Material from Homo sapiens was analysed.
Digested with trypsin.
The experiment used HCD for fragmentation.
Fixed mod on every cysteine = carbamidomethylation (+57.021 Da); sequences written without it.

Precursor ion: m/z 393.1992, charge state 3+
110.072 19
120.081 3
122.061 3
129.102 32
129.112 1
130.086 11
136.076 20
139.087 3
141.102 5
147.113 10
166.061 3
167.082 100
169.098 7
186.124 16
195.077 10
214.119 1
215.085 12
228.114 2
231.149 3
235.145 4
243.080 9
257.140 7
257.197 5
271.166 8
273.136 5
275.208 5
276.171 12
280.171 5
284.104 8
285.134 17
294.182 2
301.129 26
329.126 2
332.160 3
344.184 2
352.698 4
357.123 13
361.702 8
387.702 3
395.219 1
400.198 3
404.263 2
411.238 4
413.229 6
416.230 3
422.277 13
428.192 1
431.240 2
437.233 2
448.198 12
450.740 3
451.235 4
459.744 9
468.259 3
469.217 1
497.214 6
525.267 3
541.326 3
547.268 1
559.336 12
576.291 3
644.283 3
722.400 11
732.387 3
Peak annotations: 147.113 (y(1) +K) | 275.208 (y(2) +K) | 422.277 (y(3) +F) | 559.336 (y(4) +H) | 280.171 (y(4)²⁺) | 722.400 (y(5) +Y) | 361.702 (y(5)²⁺) | 411.238 (y(6)²⁺ +V) | 468.259 (y(7)²⁺ +N) | 243.080 (b(2) +[-17.0265]-QM) | 357.123 (b(3) +N) | 129.102 (y(1)-H2O) | 130.086 (y(1)-NH3) | 257.197 (y(2)-H2O) | 404.263 (y(3)-H2O) | 541.326 (y(4)-H2O) | 459.744 (y(7)-NH3²⁺) | 525.267 (y(8)-NH3²⁺) | 215.085 (a(2)) | 329.126 (a(3)) | 400.198 (internal VYH) | 413.229 (internal HFK) | 448.198 (internal YHF) | 547.268 (internal VYHF) | 576.291 (internal YHFK) | 110.072 (H immonium) | 120.081 (F immonium) | 136.076 (Y immonium)
Proposed peptide: [-17.0265]-QMNVYHFKK (prob. 0.99)
Mass error: +0.7 ppm | Protein's organism: Homo sapiens | Precursor neutral mass: 1176.576 Da